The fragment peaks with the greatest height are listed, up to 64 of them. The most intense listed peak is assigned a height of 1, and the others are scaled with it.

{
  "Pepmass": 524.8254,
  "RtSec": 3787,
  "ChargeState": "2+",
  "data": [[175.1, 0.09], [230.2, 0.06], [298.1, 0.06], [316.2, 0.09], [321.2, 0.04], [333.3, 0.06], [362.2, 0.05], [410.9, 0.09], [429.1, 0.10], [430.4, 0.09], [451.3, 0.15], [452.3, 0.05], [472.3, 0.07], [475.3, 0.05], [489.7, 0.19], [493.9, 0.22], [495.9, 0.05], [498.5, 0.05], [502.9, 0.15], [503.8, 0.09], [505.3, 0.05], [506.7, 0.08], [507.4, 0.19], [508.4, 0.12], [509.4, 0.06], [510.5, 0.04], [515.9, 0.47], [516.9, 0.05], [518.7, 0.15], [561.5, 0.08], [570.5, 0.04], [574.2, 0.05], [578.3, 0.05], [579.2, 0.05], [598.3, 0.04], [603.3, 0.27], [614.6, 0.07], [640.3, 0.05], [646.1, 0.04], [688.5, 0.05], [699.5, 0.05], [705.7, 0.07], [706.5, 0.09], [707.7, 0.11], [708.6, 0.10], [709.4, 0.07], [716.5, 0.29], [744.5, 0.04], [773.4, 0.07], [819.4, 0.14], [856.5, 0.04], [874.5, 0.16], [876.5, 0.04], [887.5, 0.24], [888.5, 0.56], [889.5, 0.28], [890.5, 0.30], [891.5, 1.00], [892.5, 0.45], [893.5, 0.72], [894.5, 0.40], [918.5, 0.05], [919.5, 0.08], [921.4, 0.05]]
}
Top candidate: [TMTpro]-GLQIGTR
Assignment confidence: 95%
Modifications: a TMTpro tag on the N-terminus
Calculated mass: 1047.6361 Da
Precursor mass error: +0.1 ppm
Bond coverage: 6 of 6
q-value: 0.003
Taxon: Homo sapiens
Measured neutral mass: 1047.636 Da
Order taken from the database: none
Fragment annotation: {"y1": 175.1, "y3-17": 316.2, "y3": 333.3, "b1": 362.2, "b2": 475.3, "precursor-18^2": 515.9, "y5": 574.2, "b3": 603.3, "b4-17": 699.5, "b4": 716.5, "b5": 773.4, "b6-18": 856.5, "b6": 874.5}

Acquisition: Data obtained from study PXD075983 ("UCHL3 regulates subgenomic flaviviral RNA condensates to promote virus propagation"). Source organism: Homo sapiens. Conditions of this sample: strain: HEK293; material: streptavidin pulldown of cell lysate; extract: biotinylated proteins (BASU proximity labelling, streptavidin enrichment); mixed conditions: ZIKV sfRNA-BoxB or control RNA motif, Zika virus or mock infection. Digestion enzyme: trypsin. Recorded with CID fragmentation (instrument: Q Exactive HF). Fragment tolerance: 0.5 m/z.